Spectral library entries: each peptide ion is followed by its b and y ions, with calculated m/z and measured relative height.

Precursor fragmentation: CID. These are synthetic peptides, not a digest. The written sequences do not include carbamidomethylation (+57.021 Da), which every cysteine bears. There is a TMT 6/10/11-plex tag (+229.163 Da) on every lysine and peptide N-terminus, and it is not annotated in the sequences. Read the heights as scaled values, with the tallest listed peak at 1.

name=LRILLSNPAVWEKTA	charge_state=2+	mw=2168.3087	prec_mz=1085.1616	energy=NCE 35
│ m/z │ intensité │ attribution │
│ 1827.069 │ 0.02 │ y14 │
│ 1670.968 │ 0.04 │ y13 │
│ 1621.963 │ 0.35 │ b12 │
│ 1557.884 │ 0.07 │ y12 │
│ 1492.920 │ 0.17 │ b11 │
│ 1444.800 │ 0.10 │ y11 │
│ 1331.716 │ 0.19 │ y10 │
│ 1306.841 │ 0.41 │ b10 │
│ 1244.684 │ 0.12 │ y9 │
│ 1207.772 │ 0.14 │ b9 │
│ 1136.735 │ 0.02 │ b8 │
│ 1130.641 │ 0.54 │ y8 │
│ 1040.638 │ 0.86 │ b14 2+ │
│ 1039.682 │ 0.46 │ b7 │
│ 1033.588 │ 0.08 │ y7 │
│ 990.114 │ 1.00 │ b13 2+ │
│ 962.551 │ 0.18 │ y6 │
│ 925.640 │ 0.15 │ b6 │
│ 914.038 │ 0.07 │ y14 2+ │
│ 863.482 │ 0.63 │ y5 │
│ 838.608 │ 0.12 │ b5 │
│ 835.988 │ 0.02 │ y13 2+ │
│ 811.485 │ 0.08 │ b12 2+ │
│ 746.964 │ 0.03 │ b11 2+ │
│ 725.523 │ 0.06 │ b4 │
│ 677.403 │ 0.18 │ y4 │
│ 653.924 │ 0.07 │ b10 2+ │
│ 612.439 │ 0.03 │ b3 │
│ 604.390 │ 0.08 │ b9 2+ │
│ 568.871 │ 0.03 │ b8 2+ │
│ 548.361 │ 0.32 │ y3 │
│ 520.345 │ 0.02 │ b7 2+ │
│ 499.355 │ 0.06 │ b2 │
│ 343.254 │ 0.01 │ b1 │

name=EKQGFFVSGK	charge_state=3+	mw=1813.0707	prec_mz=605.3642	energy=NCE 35
│ m/z │ intensité │ attribution │
│ 1294.756 │ 0.04 │ b7 │
│ 1195.688 │ 0.02 │ b6 │
│ 1098.615 │ 0.02 │ y8 │
│ 1048.619 │ 0.04 │ b5 │
│ 970.556 │ 0.08 │ y7 │
│ 913.534 │ 0.05 │ y6 │
│ 901.551 │ 0.01 │ b4 │
│ 844.529 │ 0.04 │ b3 │
│ 766.466 │ 0.38 │ y5 │
│ 728.440 │ 0.30 │ y9 2+ │
│ 719.908 │ 0.04 │ b9 2+ │
│ 716.471 │ 0.02 │ b2 │
│ 691.398 │ 0.31 │ b8 2+ │
│ 647.882 │ 0.84 │ b7 2+ │
│ 619.398 │ 0.45 │ y4 │
│ 598.347 │ 0.52 │ b6 2+ │
│ 549.811 │ 0.01 │ y8 2+ │
│ 524.813 │ 1.00 │ b5 2+ │
│ 520.329 │ 0.86 │ y3 │
│ 451.279 │ 0.25 │ b4 2+ │
│ 433.297 │ 0.27 │ y2 │
│ 422.768 │ 0.14 │ b3 2+ │
│ 376.276 │ 0.09 │ y1 │
│ 359.213 │ 0.12 │ b1 │

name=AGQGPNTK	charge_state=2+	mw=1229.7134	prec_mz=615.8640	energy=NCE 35
│ m/z │ intensité │ attribution │
│ 930.521 │ 0.59 │ y7 │
│ 873.499 │ 0.28 │ y6 │
│ 855.452 │ 0.20 │ b7 │
│ 754.405 │ 0.19 │ b6 │
│ 745.441 │ 1.00 │ y5 │
│ 688.419 │ 0.48 │ y4 │
│ 640.362 │ 0.03 │ b5 │
│ 591.366 │ 0.10 │ y3 │
│ 543.309 │ 0.90 │ b4 │
│ 486.287 │ 0.72 │ b3 │
│ 477.323 │ 0.26 │ y2 │
│ 465.764 │ 0.02 │ y7 2+ │
│ 437.253 │ 0.02 │ y6 2+ │
│ 376.276 │ 0.38 │ y1 │
│ 373.224 │ 0.02 │ y5 2+ │
│ 358.229 │ 0.21 │ b2 │
│ 301.207 │ 0.32 │ b1 │